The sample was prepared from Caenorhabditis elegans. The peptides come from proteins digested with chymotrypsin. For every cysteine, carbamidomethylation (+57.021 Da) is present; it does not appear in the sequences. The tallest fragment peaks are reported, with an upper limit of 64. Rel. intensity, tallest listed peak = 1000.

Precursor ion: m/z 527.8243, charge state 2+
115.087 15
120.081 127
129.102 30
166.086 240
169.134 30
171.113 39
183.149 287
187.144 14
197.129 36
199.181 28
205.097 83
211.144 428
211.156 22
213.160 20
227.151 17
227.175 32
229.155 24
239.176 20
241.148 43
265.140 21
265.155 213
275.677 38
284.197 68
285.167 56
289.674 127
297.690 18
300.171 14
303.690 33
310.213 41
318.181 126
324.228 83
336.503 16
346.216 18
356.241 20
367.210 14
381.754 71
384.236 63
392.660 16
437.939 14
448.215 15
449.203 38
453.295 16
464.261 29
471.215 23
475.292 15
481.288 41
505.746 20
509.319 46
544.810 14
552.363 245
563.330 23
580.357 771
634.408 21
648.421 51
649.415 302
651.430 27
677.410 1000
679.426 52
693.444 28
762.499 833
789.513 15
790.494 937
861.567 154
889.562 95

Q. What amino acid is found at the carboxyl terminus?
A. The residue is phenylalanine (F).

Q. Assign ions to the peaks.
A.
  120.081 F immonium
  166.086 y1
  169.134 VP-CO internal
  183.149 PI-CO internal
  197.129 VP internal
  211.144 PI internal
  213.160 IV internal
  241.148 b5 2+
  265.155 y2
  285.167 b3
  310.213 VPI internal
  356.241 a4
  367.210 b4-NH3
  384.236 b4
  453.295 a5
  464.261 b5-NH3
  475.292 y4
  481.288 b5
  552.363 a6
  563.330 b6-NH3
  580.357 b6
  649.415 a7
  677.410 b7
  762.499 a8
  790.494 b8
  861.567 a9
  889.562 b9

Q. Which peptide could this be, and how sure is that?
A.
- AGRVPVPIVF (99%)

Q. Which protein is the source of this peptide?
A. Pyruvate dehydrogenase E1 component subunit beta, mitochondrial (pdhb-1, O44451), residues 127 to 136.